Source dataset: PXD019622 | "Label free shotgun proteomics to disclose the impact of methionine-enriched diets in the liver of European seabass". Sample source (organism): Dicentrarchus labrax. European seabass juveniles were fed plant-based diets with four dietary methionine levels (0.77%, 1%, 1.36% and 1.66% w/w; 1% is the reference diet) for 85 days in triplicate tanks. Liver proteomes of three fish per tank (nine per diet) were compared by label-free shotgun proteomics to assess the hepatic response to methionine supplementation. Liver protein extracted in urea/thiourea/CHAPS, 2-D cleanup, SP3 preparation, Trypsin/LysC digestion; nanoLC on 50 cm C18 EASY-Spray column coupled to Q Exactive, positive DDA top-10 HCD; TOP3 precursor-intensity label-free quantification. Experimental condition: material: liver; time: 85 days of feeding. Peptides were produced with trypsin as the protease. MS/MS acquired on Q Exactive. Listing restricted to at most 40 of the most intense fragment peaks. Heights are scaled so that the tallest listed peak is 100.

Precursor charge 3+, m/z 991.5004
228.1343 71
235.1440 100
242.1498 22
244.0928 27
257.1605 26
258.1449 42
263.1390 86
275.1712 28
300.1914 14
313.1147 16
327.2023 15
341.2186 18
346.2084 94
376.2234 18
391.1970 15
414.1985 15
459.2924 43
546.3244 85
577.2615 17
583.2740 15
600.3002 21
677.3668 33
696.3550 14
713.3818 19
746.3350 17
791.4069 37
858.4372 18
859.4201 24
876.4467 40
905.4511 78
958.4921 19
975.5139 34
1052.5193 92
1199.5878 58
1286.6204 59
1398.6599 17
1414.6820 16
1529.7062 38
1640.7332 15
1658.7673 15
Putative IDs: {"VYLNADSLVLNLQDQSFFNNMSLAQK": 0.99}
Modified residues: none
Calculated mass: 2971.4750 Da
Bonds covered: 16 of 25
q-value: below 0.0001
Protein match: Prohibitin (phb2b, A0A8C4EUT0)
Protein's organism: Dicentrarchus labrax
Precursor neutral mass: 2971.479 Da
Order not shown by the fragments: V1-Y2, N4-L8, L10-Q13, Q25-K26
Ions assigned: 228.1343 -> int. LN, 235.1440 -> a2, 242.1498 -> int. LQ, 244.0928 -> int. QD, 257.1605 -> y2-H2O, 258.1449 -> y2-NH3, 263.1390 -> b2, 275.1712 -> y2, 300.1914 -> int. SLV, 327.2023 -> int. VLN, 341.2186 -> int. LNL, 346.2084 -> y3, 376.2234 -> b3, 391.1970 -> int. YLN, 414.1985 -> int. LNAD, 459.2924 -> y4, 546.3244 -> y5, 600.3002 -> y10++, 677.3668 -> y6, 746.3350 -> b7-NH3, 791.4069 -> y7, 858.4372 -> b8-H2O, 859.4201 -> b8-NH3, 876.4467 -> b8, 905.4511 -> y8, 958.4921 -> b9-NH3, 975.5139 -> b9, 1052.5193 -> y9, 1199.5878 -> y10, 1286.6204 -> y11, 1414.6820 -> y12, 1529.7062 -> y13, 1640.7332 -> y14-NH3